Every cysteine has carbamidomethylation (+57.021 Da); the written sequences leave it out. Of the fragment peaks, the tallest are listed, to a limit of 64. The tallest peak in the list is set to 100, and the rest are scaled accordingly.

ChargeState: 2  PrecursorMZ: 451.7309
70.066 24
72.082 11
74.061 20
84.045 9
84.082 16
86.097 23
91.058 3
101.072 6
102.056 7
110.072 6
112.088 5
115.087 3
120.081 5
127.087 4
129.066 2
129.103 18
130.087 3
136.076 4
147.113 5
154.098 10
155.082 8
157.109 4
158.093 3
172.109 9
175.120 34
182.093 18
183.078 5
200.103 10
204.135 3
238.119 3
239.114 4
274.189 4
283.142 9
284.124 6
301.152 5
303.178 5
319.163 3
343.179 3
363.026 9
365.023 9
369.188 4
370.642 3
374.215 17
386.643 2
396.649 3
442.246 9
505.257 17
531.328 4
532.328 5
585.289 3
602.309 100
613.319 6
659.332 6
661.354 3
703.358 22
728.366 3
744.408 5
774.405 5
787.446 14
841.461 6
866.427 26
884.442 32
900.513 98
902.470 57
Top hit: QATPMAQR, 99%
PTMs: none
Chemical formula: C36H63N13O12S
Calculated mass: 901.4440 Da
Mass error: +3.6 ppm
Cleavages seen: 6 of 7
Neutral mass: 901.447 Da
Order taken from the database: Q1-A2
Labelled peaks: imm. P 70.066 | imm. T 74.061 | imm. Q-NH3 84.045 | a1 101.072 | imm. R-NH3 112.088 | y1-H2O 157.109 | y1-NH3 158.093 | a2 172.109 | y1 175.120 | b2-H2O 182.093 | b2-NH3 183.078 | b2 200.103 | b3-H2O 283.142 | b3-NH3 284.124 | b3 301.152 | y2 303.178 | y6-H2O^2+ 343.179 | y3 374.215 | y4 505.257 | y5-NH3 585.289 | y5 602.309 | y6 703.358

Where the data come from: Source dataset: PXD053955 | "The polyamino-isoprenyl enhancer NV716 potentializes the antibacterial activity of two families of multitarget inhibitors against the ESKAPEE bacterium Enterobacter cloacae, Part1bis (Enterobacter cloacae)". Sample origin: Enterobacter cloacae. Conditions of this sample: strain: ATCC 23355; material: cell lysate; extract: streptavidin enrichment of click-labelled proteins. Protease: trypsin. The mass spectrometer used for acquisition was Q Exactive Plus. Where isotope peaks gave a fragment's charge, it was converted to its singly charged m/z.